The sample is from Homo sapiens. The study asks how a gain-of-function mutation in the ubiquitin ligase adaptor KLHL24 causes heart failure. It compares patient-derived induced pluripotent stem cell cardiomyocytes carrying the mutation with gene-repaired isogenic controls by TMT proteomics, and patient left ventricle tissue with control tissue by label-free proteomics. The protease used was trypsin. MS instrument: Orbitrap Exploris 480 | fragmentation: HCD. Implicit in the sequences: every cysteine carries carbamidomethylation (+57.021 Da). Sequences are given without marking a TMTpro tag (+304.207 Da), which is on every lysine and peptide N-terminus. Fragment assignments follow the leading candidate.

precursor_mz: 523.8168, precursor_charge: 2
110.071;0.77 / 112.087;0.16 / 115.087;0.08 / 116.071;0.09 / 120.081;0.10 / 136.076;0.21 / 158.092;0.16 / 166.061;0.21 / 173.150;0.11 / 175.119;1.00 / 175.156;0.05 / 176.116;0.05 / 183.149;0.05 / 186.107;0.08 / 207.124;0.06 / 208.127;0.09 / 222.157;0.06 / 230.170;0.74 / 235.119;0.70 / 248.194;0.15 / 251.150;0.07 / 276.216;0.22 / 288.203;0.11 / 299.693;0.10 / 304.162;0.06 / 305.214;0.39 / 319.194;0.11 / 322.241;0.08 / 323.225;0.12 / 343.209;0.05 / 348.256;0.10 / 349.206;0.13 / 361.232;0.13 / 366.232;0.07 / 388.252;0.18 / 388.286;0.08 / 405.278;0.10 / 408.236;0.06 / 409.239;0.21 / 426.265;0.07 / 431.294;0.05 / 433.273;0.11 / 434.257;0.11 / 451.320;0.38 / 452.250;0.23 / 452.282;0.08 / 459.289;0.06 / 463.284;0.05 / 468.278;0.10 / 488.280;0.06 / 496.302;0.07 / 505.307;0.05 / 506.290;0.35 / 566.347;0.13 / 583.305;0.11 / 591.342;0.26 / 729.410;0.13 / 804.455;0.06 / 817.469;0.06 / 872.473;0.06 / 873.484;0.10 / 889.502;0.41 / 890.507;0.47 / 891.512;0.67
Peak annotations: 112.087 [imm(R-17)] | 158.092 [y(1)-17] | 175.119 [y(1)] | 305.214 [tag ion] | 463.284 [b(2)] | 591.342 [b(4)]
Call: TGAGPLAR
Match confidence: fairly confident
Alternatives: none
Chemical formula: C39[13C]7H80N12[15N]2O13 | Calculated monoisotopic mass: 1045.6205 Da | Share of listed intensity explained: 17% | Cleavages seen: 3 of 7 | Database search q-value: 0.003 | Protein's organism: Homo sapiens | Order not fixed by the main ion series: T1-G2, A3-G4, P5-A7